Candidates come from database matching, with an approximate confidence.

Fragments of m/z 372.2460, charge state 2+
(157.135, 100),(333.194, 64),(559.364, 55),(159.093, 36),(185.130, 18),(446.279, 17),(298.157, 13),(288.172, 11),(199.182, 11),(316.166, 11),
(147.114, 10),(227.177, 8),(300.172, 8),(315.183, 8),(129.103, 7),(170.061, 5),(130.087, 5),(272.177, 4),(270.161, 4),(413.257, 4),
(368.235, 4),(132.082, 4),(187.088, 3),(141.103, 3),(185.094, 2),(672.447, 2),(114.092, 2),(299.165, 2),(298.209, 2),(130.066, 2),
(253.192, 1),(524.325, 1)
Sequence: AILLWK (probable, 95%)
Modified residues: none | Molecular formula: C38H62N8O7 | Calculated monoisotopic mass: 742.4741 Da | Matched intensity: 86% | Precursor neutral mass: 742.477 Da | Residues the ladder does not order: none
Interpreted peaks:
129.10 → y1-H2O+
130.09 → y1-NH3+
147.11 → y1+
157.14 → a2+
159.09 → W immonium
185.13 → b2+
199.18 → internal IL-CO
227.18 → internal IL
272.18 → internal LW-CO
300.17 → internal LW
315.18 → y2-H2O+
316.17 → y2-NH3+
333.19 → y2+
413.26 → internal LLW
446.28 → y3+
559.36 → y4+
672.45 → y5+

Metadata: The sample derives from Homo sapiens. Protease: trypsin. These are HCD spectra.